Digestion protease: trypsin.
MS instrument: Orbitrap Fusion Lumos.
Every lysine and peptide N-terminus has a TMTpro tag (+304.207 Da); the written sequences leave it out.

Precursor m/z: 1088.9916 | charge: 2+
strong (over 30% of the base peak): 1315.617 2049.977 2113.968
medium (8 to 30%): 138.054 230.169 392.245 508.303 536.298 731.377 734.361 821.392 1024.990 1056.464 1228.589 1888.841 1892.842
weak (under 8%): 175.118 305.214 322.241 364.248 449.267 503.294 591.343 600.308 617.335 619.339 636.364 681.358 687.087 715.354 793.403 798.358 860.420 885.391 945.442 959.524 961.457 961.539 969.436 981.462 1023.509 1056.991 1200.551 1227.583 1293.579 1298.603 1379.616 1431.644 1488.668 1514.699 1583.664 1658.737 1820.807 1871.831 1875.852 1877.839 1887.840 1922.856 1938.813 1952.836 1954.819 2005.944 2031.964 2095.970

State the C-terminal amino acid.
It is arginine (R).

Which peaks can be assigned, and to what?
{"175.118": "y1+", "503.294": "y4+", "617.335": "y5+", "731.377": "y6+", "860.420": "y7+", "1379.616": "y12+", "392.245": "b1+", "449.267": "b2+", "536.298": "b3+", "798.358": "b5+", "885.391": "b6+", "600.308": "y5-NH3+", "1228.589": "y11-CH4SO+", "1315.617": "y12-CH4SO+", "619.339": "b4-CH4SO+", "734.361": "b5-CH4SO+", "821.392": "b6-CH4SO+", "364.248": "a1+", "508.303": "a3+", "1056.991": "p-CH4SO++", "305.214": "whole tag"}

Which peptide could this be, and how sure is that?
  SGSM[Oxidation]DSPM[Oxidation]STENNSQLR (prob. 99%)

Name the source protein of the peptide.
von Willebrand factor A domain-containing protein 5A (Vwa5a, Q99KC8), residues 289 to 305.